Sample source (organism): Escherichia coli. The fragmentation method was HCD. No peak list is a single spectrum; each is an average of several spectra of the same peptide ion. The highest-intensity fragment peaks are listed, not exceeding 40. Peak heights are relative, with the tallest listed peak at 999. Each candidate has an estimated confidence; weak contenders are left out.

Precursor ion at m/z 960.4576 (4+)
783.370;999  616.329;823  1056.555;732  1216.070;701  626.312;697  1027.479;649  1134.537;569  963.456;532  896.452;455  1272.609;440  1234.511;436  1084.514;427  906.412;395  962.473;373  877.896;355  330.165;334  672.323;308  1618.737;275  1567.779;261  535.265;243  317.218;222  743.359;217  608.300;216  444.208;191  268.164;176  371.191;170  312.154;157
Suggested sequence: ITDTSSVFN[+0.9840]TDLLYTIELGHGLNVAEC[+57.0215]MAHSAMAR
Probability correct: 0.90
Molecular formula: C164H260N44O56S3; Bond coverage: 11 of 34
Labelled peaks: y5 at 535.265, y6 at 672.323, y7 at 743.359, y11 at 1234.511, y16^2 at 877.896, y17^2 at 906.412, y19^2 at 1027.479, y21^2 at 1134.537, y22^2 at 1216.070, y23^2 at 1272.609, b3 at 330.165, b3-H2O at 312.154